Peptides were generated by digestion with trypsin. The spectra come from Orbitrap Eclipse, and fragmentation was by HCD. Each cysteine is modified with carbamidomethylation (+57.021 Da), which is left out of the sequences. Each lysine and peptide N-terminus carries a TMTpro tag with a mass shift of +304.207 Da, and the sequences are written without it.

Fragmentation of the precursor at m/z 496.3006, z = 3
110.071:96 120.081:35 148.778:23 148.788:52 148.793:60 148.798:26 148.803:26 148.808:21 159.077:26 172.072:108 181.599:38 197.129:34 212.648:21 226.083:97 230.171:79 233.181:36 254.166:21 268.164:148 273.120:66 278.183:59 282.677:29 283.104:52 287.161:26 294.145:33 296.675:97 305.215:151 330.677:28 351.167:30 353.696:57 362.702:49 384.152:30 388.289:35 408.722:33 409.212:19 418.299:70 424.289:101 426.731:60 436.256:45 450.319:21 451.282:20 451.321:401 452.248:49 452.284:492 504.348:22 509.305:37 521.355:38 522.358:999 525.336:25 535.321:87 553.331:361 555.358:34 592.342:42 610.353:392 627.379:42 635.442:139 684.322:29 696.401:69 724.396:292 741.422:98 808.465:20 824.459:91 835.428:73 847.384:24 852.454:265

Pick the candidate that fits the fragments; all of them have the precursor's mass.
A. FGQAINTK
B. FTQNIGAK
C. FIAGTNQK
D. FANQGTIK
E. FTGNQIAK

E.

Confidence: 0.99
Peak annotations:
| m/z | ion |
|---|---|
| 120.081 | immonium F |
| 159.077 | int TG |
| 172.072 | int GN |
| 273.120 | int TGN |
| 305.215 | cleaved tag |
| 424.289 | a1 |
| 451.321 | y1 |
| 452.284 | b1 |
| 504.348 | y2-18 |
| 509.305 | y7-18^2+ |
| 522.358 | y2 |
| 525.336 | a2 |
| 535.321 | b2-18 |
| 553.331 | b2 |
| 592.342 | b3-18 |
| 610.353 | b3 |
| 635.442 | y3 |
| 696.401 | a4 |
| 724.396 | b4 |
| 824.459 | a5 |
| 835.428 | b5-17 |
| 852.454 | b5 |